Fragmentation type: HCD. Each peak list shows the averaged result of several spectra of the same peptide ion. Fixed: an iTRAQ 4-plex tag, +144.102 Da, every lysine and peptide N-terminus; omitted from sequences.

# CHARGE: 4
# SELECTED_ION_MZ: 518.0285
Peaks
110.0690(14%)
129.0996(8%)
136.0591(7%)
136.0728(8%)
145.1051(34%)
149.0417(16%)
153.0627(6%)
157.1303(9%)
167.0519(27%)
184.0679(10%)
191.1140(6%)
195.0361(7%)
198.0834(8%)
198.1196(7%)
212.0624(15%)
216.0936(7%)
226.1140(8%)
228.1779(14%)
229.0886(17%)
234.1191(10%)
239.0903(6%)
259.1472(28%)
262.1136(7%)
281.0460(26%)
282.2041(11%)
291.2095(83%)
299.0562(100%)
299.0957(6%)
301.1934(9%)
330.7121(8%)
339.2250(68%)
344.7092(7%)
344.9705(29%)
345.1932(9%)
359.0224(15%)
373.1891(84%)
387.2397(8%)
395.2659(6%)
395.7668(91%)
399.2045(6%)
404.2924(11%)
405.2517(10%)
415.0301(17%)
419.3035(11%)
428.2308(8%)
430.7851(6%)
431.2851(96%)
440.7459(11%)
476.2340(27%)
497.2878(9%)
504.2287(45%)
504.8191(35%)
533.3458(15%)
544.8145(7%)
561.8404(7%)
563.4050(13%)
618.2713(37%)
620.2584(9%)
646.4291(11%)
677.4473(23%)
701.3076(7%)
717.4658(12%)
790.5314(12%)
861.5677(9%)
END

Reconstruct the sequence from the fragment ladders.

Precursor (4+) at m/z 518.0285: neutral mass 2068.085 Da.

In the y series, reading runs from the C-terminus and begins at water plus a proton (19.018):
y1 291.2095: +272.1917 = K(+144.10)
y2 563.4050: +272.1955 = K(+144.10)
y3 677.4473: +114.0423 = N
y4 790.5314: +113.0841 = L/I
y5 861.5677: +71.0363 = A
What is left from the last y ion to MH+: 1207.52 = an unassigned stretch

Take a proton (1.007) as the start and read the b series from the N-terminus:
b1 259.1472: +258.1399 = N with the terminal +144.10
b2 373.1891: +114.0419 = N
b3 504.2287: +131.0396 = M
b4 618.2713: +114.0426 = N

Across the two ladders, b 618.2713 to the complement of y 861.5677: 590.26 = an unassigned stretch

Sequence with mass gaps: NNMN[590.26 Da]ALNKK. Leu and Ile weigh the same, so both are written L.

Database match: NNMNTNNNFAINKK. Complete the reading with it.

590.26 Da is TNNNF, whose residues add up to 590.245.
The peptide's calculated mass is 2068.085 Da.

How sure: 99%
Ion assignments:
y5 2+ 431.29
y4 2+ 395.77
b2 373.19
y1 291.21
y3 2+ 339.23
b3 504.23
b4 618.27
y6 2+ 504.82
intact tag 145.11
b1 259.15
a3 476.23
y3 677.45
int(NN) 229.09
y2 563.41
y4 790.53
y2 2+ 282.20
int(NF-CO) 234.12
a2 345.19
y5 861.57
int(NT-H2O) 198.08
y3-NH3 2+ 330.71
int(NK) 387.24
y7 2+ 561.84
int(NT) 216.09
int(NF) 262.11
b5-H2O 701.31